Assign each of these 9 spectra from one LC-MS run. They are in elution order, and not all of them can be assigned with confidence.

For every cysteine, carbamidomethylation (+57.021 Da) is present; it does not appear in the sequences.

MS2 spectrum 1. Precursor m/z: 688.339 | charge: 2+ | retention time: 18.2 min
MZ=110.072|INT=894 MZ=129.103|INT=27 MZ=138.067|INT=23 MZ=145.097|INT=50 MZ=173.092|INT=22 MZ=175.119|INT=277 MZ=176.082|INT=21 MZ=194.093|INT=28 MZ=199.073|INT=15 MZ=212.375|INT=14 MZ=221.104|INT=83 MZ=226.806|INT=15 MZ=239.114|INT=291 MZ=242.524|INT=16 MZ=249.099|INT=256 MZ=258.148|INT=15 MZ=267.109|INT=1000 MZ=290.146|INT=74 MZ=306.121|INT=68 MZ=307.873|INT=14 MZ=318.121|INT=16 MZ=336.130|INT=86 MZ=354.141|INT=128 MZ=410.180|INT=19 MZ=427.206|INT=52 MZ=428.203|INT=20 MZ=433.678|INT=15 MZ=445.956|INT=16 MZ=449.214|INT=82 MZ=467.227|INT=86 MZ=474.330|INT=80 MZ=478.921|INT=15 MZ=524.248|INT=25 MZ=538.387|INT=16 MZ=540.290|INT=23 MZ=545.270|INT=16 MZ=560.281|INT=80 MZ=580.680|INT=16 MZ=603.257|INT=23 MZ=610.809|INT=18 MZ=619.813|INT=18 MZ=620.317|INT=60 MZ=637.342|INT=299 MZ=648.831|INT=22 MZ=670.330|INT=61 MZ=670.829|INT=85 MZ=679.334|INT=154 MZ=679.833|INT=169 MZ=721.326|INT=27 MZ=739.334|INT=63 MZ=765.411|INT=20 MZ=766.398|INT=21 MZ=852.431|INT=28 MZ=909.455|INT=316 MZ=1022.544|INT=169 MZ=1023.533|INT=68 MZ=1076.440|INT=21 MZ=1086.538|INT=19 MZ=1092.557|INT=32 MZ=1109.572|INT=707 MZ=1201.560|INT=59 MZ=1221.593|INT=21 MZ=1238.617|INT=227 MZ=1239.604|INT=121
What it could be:
#1 HESLGSQPLHDR [0.99]
Calculated monoisotopic mass: 1374.6640 Da; Matched intensity: 84%; Precursor neutral mass: 1374.663 Da
Annotated peaks:
* 175.119 = y1
* 290.146 = y2
* 427.206 = y3
* 540.290 = y4
* 637.342 = y5
* 765.411 = y6
* 852.431 = y7
* 909.455 = y8
* 1022.544 = y9
* 1109.572 = y10
* 1238.617 = y11
* 619.813 = y11++
* 267.109 = b2
* 354.141 = b3
* 467.227 = b4
* 524.248 = b5
* 739.334 = b7
* 1086.538 = b10
* 1201.560 = b11
* 410.180 = y3-NH3
* 620.317 = y5-NH3
* 1092.557 = y10-NH3
* 1221.593 = y11-NH3
* 610.809 = y11-H2O++
* 249.099 = b2-H2O
* 336.130 = b3-H2O
* 449.214 = b4-H2O
* 721.326 = b7-H2O
* 239.114 = a2
* 679.334 = precursor-H2O++
* 679.833 = precursor-NH3++
* 110.072 = immonium H

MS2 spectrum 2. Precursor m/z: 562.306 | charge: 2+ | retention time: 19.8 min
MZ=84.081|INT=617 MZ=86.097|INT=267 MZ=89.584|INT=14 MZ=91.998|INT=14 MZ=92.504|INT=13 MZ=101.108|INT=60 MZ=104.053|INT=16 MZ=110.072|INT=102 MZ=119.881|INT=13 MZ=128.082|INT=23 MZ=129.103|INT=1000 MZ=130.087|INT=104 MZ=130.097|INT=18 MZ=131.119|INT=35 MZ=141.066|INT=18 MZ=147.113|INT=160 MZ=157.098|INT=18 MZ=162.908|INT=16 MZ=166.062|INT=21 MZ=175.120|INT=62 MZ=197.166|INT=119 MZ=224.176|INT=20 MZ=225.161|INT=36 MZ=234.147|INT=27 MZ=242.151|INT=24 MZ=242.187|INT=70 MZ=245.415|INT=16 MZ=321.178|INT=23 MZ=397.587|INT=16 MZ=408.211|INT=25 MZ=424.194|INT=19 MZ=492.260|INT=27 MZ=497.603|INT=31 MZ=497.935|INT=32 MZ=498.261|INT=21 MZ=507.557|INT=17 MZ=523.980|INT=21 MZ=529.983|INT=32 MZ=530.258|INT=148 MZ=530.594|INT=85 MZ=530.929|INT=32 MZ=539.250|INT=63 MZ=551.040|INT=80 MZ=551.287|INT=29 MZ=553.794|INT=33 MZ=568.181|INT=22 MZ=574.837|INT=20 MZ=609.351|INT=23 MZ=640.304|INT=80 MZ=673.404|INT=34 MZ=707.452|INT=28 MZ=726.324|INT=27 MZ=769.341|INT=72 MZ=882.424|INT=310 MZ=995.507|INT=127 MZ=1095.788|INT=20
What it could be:
#1 KIIETMSSSK [0.99]
Calculated monoisotopic mass: 1122.5955 Da; Matched intensity: 71%; Precursor neutral mass: 1122.597 Da
Annotated peaks:
* 147.113 = y1
* 234.147 = y2
* 321.178 = y3
* 408.211 = y4
* 539.250 = y5
* 640.304 = y6
* 769.341 = y7
* 882.424 = y8
* 995.507 = y9
* 498.261 = y9++
* 242.187 = b2
* 129.103 = y1-H2O
* 130.087 = y1-NH3
* 224.176 = b2-H2O
* 225.161 = b2-NH3
* 101.108 = a1
* 553.794 = precursor-NH3++
* 84.081 = immonium K-NH3
* 86.097 = immonium L/I
* 104.053 = immonium M

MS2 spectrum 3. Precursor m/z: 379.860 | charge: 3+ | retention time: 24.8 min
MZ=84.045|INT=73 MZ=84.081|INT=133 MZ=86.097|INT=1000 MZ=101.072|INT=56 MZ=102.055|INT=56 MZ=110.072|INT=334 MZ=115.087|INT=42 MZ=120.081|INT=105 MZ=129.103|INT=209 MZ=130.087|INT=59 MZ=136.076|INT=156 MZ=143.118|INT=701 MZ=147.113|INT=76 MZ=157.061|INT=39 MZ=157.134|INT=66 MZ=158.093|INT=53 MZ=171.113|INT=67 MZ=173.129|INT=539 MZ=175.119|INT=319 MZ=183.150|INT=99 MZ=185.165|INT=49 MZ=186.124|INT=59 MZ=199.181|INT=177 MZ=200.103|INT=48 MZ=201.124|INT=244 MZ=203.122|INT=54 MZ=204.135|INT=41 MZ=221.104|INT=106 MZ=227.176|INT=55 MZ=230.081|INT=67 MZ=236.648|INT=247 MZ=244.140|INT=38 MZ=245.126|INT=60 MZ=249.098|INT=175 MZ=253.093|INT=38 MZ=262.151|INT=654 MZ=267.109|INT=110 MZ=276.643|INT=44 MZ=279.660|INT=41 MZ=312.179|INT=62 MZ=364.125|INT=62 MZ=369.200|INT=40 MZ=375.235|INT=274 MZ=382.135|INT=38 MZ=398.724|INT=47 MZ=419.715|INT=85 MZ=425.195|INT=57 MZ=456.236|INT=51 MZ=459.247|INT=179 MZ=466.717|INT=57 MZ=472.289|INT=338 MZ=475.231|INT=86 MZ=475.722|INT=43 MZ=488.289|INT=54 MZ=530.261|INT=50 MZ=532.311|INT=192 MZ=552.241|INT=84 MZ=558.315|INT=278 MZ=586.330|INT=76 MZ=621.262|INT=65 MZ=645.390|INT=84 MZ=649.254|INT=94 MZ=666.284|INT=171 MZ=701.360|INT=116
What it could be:
#1 GIEHDNPISR [0.99]
Calculated monoisotopic mass: 1136.5574 Da; Matched intensity: 67%; Precursor neutral mass: 1136.558 Da
Annotated peaks:
* 175.119 = y1
* 262.151 = y2
* 375.235 = y3
* 472.289 = y4
* 236.648 = y4++
* 586.330 = y5
* 701.360 = y6
* 419.715 = y7++
* 171.113 = b2
* 552.241 = b5
* 666.284 = b6
* 158.093 = y1-NH3
* 244.140 = y2-H2O
* 245.126 = y2-NH3
* 475.231 = y8-H2O++
* 475.722 = y8-NH3++
* 649.254 = b6-NH3
* 143.118 = a2
* 173.129 = IS-CO internal
* 201.124 = IS internal
* 249.098 = EH-H2O internal
* 253.093 = HD internal
* 267.109 = EH internal
* 364.125 = EHD-H2O internal
* 382.135 = EHD internal
* 84.045 = immonium E-H2O
* 86.097 = immonium L/I
* 102.055 = immonium E
* 110.072 = immonium H

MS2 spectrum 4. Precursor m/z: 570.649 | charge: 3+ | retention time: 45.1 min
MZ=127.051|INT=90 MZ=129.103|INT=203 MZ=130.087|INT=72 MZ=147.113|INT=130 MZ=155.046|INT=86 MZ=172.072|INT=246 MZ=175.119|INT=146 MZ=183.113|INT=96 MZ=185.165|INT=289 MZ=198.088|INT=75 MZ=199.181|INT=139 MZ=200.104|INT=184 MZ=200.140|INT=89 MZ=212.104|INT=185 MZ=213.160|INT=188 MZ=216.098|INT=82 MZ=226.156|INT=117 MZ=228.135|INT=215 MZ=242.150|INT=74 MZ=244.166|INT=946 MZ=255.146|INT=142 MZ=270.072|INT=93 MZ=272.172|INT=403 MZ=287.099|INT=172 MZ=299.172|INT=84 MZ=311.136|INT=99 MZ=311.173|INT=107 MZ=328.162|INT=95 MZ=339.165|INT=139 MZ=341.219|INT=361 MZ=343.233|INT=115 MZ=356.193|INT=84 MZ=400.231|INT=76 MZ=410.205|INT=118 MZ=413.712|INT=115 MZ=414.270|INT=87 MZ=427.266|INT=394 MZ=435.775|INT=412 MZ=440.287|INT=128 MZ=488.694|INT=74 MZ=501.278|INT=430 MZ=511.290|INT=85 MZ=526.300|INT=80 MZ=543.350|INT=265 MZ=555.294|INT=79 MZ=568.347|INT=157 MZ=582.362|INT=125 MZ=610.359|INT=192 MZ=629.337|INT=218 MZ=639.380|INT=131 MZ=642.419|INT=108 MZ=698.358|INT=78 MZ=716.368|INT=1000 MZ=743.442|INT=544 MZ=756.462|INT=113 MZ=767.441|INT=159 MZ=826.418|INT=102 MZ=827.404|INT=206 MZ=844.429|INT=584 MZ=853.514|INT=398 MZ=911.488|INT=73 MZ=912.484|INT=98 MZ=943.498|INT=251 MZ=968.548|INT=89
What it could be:
#1 VLQVQAQVQSQTQPR [0.99]
Calculated monoisotopic mass: 1708.9220 Da; Matched intensity: 49%; Precursor neutral mass: 1708.925 Da
Annotated peaks:
* 175.119 = y1
* 272.172 = y2
* 400.231 = y3
* 501.278 = y4
* 629.337 = y5
* 716.368 = y6
* 844.429 = y7
* 943.498 = y8
* 213.160 = b2
* 341.219 = b3
* 440.287 = b4
* 568.347 = b5
* 639.380 = b6
* 767.441 = b7
* 255.146 = y2-NH3
* 698.358 = y6-H2O
* 826.418 = y7-H2O
* 827.404 = y7-NH3
* 413.712 = y7-H2O++
* 185.165 = a2
* 198.088 = QS-H2O internal
* 200.104 = QA internal
* 200.140 = QV-CO internal
* 216.098 = QS internal
* 228.135 = QV internal
* 242.150 = LQ internal
* 299.172 = VQA internal
* 328.162 = QAQ internal
* 356.193 = QVQ internal

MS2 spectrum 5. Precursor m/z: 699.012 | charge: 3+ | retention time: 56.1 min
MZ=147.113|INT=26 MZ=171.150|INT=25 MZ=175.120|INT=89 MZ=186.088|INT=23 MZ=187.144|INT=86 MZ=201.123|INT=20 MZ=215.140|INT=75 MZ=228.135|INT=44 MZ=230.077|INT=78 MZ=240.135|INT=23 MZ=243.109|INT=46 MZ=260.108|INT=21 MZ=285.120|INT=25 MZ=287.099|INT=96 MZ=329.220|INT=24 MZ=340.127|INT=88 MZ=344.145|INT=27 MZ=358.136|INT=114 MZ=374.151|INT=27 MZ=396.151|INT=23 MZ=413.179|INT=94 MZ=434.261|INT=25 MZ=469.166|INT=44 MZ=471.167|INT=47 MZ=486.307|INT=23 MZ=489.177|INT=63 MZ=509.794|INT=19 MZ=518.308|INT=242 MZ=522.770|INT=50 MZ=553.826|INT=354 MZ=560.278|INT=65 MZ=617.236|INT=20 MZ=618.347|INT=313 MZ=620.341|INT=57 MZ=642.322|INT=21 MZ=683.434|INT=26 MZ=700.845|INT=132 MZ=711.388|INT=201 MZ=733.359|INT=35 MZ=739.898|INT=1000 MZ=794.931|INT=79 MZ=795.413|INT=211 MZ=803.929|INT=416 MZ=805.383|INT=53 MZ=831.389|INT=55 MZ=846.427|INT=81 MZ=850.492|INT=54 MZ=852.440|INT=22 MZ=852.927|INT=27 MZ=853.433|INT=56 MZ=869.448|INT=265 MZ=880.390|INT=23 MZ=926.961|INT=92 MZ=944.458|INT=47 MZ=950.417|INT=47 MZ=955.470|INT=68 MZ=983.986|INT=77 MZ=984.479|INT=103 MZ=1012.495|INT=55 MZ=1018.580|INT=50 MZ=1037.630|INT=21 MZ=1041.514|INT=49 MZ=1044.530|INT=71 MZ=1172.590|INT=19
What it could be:
#1 AGGGDMQGWEAPAPQRPLTR [0.99]
Calculated monoisotopic mass: 2094.0065 Da; Matched intensity: 76%; Precursor neutral mass: 2094.014 Da
Annotated peaks:
* 175.120 = y1
* 486.307 = y4
* 434.261 = y7++
* 518.308 = y9++
* 553.826 = y10++
* 618.347 = y11++
* 711.388 = y12++
* 739.898 = y13++
* 803.929 = y14++
* 869.448 = y15++
* 926.961 = y16++
* 955.470 = y17++
* 983.986 = y18++
* 1012.495 = y19++
* 186.088 = b3
* 243.109 = b4
* 358.136 = b5
* 489.177 = b6
* 617.236 = b7
* 850.492 = y7-NH3
* 1018.580 = y9-NH3
* 509.794 = y9-NH3++
* 795.413 = y14-NH3++
* 340.127 = b5-H2O
* 471.167 = b6-H2O
* 187.144 = LT-CO internal
* 215.140 = LT internal
* 230.077 = GGD internal
* 240.135 = APA internal
* 260.108 = MQ internal
* 287.099 = GGGD internal
* 984.479 = y18++ M+1

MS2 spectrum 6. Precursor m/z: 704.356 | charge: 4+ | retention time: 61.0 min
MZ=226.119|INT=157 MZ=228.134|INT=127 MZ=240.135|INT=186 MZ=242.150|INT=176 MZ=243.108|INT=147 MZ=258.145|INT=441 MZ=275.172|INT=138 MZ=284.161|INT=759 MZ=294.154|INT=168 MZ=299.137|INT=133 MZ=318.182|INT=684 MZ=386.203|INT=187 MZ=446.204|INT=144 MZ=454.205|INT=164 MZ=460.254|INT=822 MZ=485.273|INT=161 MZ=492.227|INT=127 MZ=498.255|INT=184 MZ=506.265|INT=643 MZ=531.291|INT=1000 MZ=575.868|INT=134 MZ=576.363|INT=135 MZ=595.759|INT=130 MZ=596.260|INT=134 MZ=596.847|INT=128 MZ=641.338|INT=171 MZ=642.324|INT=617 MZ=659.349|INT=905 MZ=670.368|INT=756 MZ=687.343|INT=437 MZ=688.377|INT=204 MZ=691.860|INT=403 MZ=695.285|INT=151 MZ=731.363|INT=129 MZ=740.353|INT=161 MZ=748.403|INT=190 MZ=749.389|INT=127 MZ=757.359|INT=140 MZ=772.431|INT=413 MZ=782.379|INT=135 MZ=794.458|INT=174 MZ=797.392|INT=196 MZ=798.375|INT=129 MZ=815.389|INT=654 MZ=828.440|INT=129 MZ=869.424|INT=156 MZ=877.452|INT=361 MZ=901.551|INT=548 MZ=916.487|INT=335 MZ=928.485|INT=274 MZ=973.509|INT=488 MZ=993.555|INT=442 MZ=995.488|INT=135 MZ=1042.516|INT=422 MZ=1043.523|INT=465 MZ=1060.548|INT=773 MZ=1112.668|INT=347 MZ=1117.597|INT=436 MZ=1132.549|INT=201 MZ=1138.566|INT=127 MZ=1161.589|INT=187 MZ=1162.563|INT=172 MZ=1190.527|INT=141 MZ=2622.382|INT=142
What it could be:
#1 VSGLQGSDALNIQQNQTSGGSLQAGQQK [0.90]
Calculated monoisotopic mass: 2813.3904 Da; Matched intensity: 44%; Precursor neutral mass: 2813.395 Da
Annotated peaks:
* 275.172 = y2
* 460.254 = y4
* 531.291 = y5
* 659.349 = y6
* 772.431 = y7
* 916.487 = y9
* 973.509 = y10
* 1060.548 = y11
* 1161.589 = y12
* 485.273 = b5
* 815.389 = b9
* 1042.516 = b11
* 258.145 = y2-NH3
* 386.203 = y3-NH3
* 642.324 = y6-NH3
* 1043.523 = y11-NH3
* 226.119 = b3-H2O
* 228.134 = LN internal
* 242.150 = LQ internal
* 243.108 = QN internal

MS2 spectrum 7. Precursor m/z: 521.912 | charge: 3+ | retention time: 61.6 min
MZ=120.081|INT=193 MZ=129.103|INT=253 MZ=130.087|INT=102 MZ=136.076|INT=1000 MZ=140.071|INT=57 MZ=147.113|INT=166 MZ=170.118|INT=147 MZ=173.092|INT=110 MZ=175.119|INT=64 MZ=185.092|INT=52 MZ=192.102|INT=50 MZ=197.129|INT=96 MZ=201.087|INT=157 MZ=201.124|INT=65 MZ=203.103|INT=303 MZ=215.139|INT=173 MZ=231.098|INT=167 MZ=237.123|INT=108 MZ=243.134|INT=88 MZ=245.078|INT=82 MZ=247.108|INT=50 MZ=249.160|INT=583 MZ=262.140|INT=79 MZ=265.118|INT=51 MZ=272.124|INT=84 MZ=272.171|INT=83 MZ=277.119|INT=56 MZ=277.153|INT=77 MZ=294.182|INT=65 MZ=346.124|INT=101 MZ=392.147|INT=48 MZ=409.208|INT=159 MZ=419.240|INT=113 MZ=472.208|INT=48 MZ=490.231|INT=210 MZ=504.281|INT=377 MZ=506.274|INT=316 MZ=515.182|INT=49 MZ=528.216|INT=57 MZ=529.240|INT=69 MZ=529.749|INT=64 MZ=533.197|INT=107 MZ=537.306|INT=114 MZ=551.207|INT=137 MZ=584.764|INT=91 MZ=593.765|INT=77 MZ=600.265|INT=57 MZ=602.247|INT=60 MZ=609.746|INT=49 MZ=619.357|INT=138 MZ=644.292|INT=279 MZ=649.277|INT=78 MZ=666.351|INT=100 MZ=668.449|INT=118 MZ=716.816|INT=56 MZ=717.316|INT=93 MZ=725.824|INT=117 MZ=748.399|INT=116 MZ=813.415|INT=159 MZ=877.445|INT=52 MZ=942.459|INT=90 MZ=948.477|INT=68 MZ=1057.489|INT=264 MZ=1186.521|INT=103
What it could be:
#1 LYTEDEFEKFDK [0.99]
Calculated monoisotopic mass: 1562.7141 Da; Matched intensity: 60%; Precursor neutral mass: 1562.714 Da
Annotated peaks:
* 147.113 = y1
* 262.140 = y2
* 409.208 = y3
* 537.306 = y4
* 666.351 = y5
* 813.415 = y6
* 942.459 = y7
* 1057.489 = y8
* 529.240 = y8++
* 1186.521 = y9
* 593.765 = y9++
* 644.292 = y10++
* 725.824 = y11++
* 277.153 = b2
* 129.103 = y1-H2O
* 130.087 = y1-NH3
* 584.764 = y9-H2O++
* 716.816 = y11-H2O++
* 717.316 = y11-NH3++
* 249.160 = a2
* 203.103 = TE-CO internal
* 231.098 = TE internal
* 237.123 = YT-CO internal
* 245.078 = ED internal
* 247.108 = YT-H2O internal
* 265.118 = YT internal
* 277.119 = EF internal
* 346.124 = TED internal
* 392.147 = DEF internal
* 120.081 = immonium F
* 136.076 = immonium Y

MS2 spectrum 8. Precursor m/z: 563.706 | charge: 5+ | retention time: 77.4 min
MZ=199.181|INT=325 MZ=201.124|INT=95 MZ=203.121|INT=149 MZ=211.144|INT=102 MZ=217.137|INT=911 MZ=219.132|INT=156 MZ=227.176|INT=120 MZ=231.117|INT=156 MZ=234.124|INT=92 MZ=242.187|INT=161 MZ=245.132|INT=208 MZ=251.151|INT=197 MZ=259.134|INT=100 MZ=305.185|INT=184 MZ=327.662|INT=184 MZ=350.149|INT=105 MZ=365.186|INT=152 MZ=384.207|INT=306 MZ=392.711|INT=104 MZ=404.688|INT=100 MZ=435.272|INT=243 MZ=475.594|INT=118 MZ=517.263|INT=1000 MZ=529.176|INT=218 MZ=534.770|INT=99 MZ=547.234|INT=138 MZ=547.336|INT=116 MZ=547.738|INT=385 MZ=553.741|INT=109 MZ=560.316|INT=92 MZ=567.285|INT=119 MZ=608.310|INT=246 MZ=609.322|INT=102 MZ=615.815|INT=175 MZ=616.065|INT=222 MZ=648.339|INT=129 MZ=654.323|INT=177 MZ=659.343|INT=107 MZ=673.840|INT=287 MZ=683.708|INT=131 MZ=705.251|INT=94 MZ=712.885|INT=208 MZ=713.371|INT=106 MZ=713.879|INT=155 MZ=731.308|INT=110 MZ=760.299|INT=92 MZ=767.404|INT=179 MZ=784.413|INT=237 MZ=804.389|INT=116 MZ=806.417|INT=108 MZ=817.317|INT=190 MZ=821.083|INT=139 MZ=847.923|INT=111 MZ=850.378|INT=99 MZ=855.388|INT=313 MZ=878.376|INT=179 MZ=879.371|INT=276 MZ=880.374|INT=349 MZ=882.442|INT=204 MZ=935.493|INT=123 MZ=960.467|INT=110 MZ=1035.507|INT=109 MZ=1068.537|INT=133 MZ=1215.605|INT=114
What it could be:
#1 LLKPTWVNHN[Deamidated]GKPIFSVDIHPDGTK [0.75]
#2 LLKPTWVN[Deamidated]HNGKPIFSVDIHPDGTK [0.15]
Precursor neutral mass: 2813.494 Da
Annotated peaks (best match):
* 305.185 = y3
* 517.263 = y5
* 259.134 = y5++
* 654.323 = y6
* 327.662 = y6++
* 767.404 = y7
* 384.207 = y7++
* 882.442 = y8
* 1068.537 = y10
* 534.770 = y10++
* 1215.605 = y11
* 608.310 = y11++
* 713.371 = y13++
* 227.176 = b2
* 199.181 = a2
* 350.149 = HPD internal
* 659.343 = PIFSVD internal
* 713.879 = y13++ M+1

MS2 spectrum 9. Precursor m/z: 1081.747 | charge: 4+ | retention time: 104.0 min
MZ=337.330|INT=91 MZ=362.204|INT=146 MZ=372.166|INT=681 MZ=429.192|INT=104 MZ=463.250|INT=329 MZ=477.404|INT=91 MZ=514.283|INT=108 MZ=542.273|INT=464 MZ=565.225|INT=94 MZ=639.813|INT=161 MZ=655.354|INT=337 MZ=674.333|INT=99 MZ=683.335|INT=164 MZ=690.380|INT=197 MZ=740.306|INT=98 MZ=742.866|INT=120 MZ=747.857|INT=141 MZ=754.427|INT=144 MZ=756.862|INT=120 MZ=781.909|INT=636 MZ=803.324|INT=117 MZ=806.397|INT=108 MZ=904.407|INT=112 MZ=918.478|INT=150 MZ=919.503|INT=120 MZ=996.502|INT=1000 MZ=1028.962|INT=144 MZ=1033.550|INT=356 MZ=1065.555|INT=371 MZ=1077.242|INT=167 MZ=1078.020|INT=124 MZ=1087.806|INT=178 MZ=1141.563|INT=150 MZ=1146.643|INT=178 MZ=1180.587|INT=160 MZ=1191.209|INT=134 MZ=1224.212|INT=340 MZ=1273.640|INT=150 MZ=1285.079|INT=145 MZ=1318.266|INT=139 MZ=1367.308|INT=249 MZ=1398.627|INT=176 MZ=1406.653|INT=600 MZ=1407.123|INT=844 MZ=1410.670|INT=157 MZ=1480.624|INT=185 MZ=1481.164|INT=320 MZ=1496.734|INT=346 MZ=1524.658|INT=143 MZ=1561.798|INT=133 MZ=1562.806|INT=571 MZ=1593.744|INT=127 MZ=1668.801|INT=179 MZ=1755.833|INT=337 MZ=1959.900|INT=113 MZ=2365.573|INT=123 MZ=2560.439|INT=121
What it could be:
#1 SHFGLIVGDSQHSFPFSGDETN[Deamidated]HASATSTQDFLDQVTSQK [0.85]
Calculated monoisotopic mass: 4322.9629 Da; Matched intensity: 45%; Precursor neutral mass: 4322.959 Da
Annotated peaks:
* 362.204 = y3
* 463.250 = y4
* 690.380 = y6
* 918.478 = y8
* 1065.555 = y9
* 1180.587 = y10
* 1496.734 = y13
* 1668.801 = y15
* 1755.833 = y16
* 1406.653 = y26++
* 1318.266 = y37+++
* 1367.308 = y38+++
* 372.166 = b3
* 429.192 = b4
* 542.273 = b5
* 655.354 = b6
* 754.427 = b7
* 1141.563 = b11
* 639.813 = b12++
* 683.335 = b13++
* 756.862 = b14++
* 1285.079 = b24++
* 674.333 = b13-H2O++
* 747.857 = b14-H2O++
* 1077.242 = precursor-H2O++++

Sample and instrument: Derived from Homo sapiens. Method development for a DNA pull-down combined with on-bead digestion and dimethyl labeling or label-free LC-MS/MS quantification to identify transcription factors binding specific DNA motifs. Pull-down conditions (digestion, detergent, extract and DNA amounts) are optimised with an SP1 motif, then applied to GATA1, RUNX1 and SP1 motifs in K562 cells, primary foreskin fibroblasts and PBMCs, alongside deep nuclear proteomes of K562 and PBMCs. Protease: trypsin. Peptides were fragmented with HCD.